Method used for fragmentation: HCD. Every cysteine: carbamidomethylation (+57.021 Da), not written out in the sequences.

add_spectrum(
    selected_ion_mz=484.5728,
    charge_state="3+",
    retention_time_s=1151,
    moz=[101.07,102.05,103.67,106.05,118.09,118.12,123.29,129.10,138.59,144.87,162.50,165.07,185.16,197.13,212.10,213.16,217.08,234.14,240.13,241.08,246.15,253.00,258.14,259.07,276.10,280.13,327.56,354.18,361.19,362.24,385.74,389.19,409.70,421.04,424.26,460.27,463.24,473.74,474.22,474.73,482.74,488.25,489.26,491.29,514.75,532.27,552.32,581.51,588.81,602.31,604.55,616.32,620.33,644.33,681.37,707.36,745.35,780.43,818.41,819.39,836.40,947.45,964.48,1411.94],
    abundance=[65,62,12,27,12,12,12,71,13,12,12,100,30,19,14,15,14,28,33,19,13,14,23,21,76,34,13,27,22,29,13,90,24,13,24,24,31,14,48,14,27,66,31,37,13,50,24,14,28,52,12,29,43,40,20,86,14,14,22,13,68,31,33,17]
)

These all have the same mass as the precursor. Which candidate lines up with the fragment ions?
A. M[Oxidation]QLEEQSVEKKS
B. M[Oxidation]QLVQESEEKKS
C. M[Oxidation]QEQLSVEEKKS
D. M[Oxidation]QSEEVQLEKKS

B (M[Oxidation]QLVQESEEKKS). Matched b and y ions by option: 9 for A, 17 for B, 8 for C and 7 for D.

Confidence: confident
Assignments: 389.19 [b3], 707.36 [y6], 276.10 [b2], 836.40 [y7], 488.25 [b4], 101.07 [Imm-Q], 102.05 [Imm-E], 602.31 [y5-H2O], 532.27 [y9^2], 474.22 [y8-NH3^2], 620.33 [y5], 644.33 [y11-NH3^2], 491.29 [y4], 240.13 [int(EK-H2O)], 947.45 [y8-NH3], 463.24 [parent-CH4SO^3], 616.32 [b5], 362.24 [y3], 234.14 [y2], 588.81 [y10^2], 482.74 [y8^2], 354.18 [y6^2], 106.05 [y1], 424.26 [b4-CH4SO], 552.32 [b5-CH4SO], 409.70 [y7-H2O^2], 258.14 [int(EK)], 361.19 [a3], 259.07 [b2-NH3], 212.10 [b2-CH4SO], 217.08 [int(ES)], 745.35 [b6], 473.74 [y8-H2O^2], 246.15 [y4^2]